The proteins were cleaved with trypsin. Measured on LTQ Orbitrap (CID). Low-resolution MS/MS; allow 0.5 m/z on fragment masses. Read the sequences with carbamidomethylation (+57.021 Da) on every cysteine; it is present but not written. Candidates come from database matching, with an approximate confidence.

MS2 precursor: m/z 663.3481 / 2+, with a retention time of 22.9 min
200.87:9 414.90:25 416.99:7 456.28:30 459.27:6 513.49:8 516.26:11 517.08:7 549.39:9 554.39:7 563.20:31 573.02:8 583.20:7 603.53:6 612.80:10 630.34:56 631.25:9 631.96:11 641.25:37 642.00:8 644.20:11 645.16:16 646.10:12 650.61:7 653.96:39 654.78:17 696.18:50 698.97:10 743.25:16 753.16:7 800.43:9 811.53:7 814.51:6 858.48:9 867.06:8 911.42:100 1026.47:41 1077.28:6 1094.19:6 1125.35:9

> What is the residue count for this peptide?
14 residues.

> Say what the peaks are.
y10 911.42
y7 630.34
b7 696.18
y11 1026.47
parent-H2O++ 653.96
y12++ 563.20
y10++ 456.28
b4 414.90
y8 743.25
y12 1125.35
y7 isotope 631.25
b2 200.87
y6 573.02
y11++ 513.49
b9 867.06
b6 583.20
b8 753.16
y12-H2O++ 554.39
b12-NH3 1077.28
b12 1094.19
y5 459.27
y9 814.51

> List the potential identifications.
1. AEVDPALGNGGLGR, confident